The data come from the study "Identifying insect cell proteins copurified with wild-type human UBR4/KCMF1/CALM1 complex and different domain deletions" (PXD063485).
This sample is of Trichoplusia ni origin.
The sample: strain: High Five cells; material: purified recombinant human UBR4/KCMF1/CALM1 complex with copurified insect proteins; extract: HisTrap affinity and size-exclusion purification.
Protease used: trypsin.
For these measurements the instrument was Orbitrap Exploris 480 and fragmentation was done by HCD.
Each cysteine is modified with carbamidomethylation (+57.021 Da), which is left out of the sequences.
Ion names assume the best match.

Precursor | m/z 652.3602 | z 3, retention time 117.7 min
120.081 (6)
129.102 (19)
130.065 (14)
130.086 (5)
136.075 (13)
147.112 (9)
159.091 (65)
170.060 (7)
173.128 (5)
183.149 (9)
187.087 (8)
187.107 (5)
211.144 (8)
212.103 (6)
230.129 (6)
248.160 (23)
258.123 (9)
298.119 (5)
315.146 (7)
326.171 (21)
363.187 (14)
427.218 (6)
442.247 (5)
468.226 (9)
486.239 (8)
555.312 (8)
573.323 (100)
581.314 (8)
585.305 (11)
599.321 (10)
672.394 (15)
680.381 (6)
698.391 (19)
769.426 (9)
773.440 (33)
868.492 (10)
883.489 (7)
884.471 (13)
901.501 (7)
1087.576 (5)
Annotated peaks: 147.11 (y1), 248.16 (y2), 363.19 (y3), 573.32 (y5), 672.39 (y6), 773.44 (y7), 901.50 (y8), 1087.58 (y9), 187.11 (b2), 585.31 (b6), 698.39 (b7), 868.49 (b9), 129.10 (y1-H2O), 130.09 (y1-NH3), 230.13 (y4-NH3(2+)), 555.31 (y5-H2O), 883.49 (y8-H2O), 884.47 (y8-NH3), 442.25 (y8-H2O(2+)), 680.38 (b7-H2O), 183.15 (int PL-CO), 211.14 (int PL), 258.12 (int AW), 315.15 (int WQ), 326.17 (int PLD), 427.22 (int PLDT), 159.09 (imm. W)
Ranking: {"VSGPLMLVAWQTVPLDTK": "high"}
Elemental formula: C90H147N21O25S; Calculated mass: 1954.0598 Da; Precursor mass error: -0.5 ppm; Matched intensity: 81%; Backbone bonds with an ion: 11 of 17; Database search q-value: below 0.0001; Species: Trichoplusia ni; Neutral mass: 1954.059 Da; Order taken from the database: V1-S2, G3-M6, V8-A9, P14-L15